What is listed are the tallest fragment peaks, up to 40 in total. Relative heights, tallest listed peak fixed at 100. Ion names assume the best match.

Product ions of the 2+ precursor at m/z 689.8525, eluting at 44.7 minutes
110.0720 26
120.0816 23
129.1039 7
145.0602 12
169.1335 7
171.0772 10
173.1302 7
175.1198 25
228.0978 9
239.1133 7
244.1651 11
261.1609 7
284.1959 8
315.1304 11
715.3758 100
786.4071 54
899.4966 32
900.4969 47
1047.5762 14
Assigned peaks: 175.1198 y1, 715.3758 y7, 786.4071 y8, 899.4966 y9, 145.0602 b2, 228.0978 b3-H2O, 315.1304 b4-H2O, 261.1609 int. FL, 120.0816 F immonium
Suggested sequence: GSTSFLAPASGEVR
Estimated confidence: 90%
PTMs: none; Elemental formula: C59H95N17O21; Share of listed intensity explained: 65%; Cleavages seen: 5 of 13; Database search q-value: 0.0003; Precursor neutral mass: 1377.690 Da

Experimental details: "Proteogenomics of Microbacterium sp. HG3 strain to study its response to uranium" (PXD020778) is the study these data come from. The sample is from Microbacterium sp. Experimental condition: strain: HG3. The protease here was trypsin. Spectrometer: Q Exactive HF.